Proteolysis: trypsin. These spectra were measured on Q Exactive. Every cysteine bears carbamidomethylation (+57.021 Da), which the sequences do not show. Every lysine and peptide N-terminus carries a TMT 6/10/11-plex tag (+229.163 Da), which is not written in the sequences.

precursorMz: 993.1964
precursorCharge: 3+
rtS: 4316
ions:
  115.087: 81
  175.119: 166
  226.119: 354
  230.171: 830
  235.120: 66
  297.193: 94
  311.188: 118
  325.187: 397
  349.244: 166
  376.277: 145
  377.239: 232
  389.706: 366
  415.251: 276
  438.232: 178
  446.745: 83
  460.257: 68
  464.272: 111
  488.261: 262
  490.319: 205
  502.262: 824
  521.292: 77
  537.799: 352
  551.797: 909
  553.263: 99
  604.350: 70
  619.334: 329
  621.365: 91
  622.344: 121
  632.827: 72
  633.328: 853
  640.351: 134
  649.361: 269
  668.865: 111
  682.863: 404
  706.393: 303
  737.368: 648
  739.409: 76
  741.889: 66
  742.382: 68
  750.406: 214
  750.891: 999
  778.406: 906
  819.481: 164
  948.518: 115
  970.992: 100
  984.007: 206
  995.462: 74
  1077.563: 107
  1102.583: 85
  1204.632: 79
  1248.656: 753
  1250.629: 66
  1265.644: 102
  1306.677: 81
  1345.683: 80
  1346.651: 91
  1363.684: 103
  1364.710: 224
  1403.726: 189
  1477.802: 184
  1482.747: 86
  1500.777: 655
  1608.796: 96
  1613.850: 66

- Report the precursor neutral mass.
  It comes to 2976.567 Da, via (m/z − 1.00728) × 3.

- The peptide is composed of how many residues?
  Peptide length = 22 residues.

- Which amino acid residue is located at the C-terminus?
  K = lysine.

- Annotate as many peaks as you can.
  376.277: y1, 490.319: y2, 706.393: y4, 819.481: y5, 948.518: y6, 1077.563: y7, 1306.677: y9, 1403.726: y10, 1500.777: y11, 750.891: y11(2+), 1613.850: y12, 415.251: b2, 649.361: b4, 325.187: b4(2+), 778.406: b5, 389.706: b5(2+), 438.232: b6(2+), 502.262: b7(2+), 1102.583: b8, 551.797: b8(2+), 1265.644: b9, 633.328: b9(2+), 1364.710: b10, 682.863: b10(2+), 1477.802: b11, 739.409: b11(2+), 741.889: y11-18(2+), 742.382: y11-17(2+), 621.365: a4, 750.406: a5, 226.119: int. QP, 235.120: int. PH, 553.263: int. PPTQE, 230.171: cleaved tag

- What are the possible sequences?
  GQPHEPQVYVLPPTQEELSENK 0.99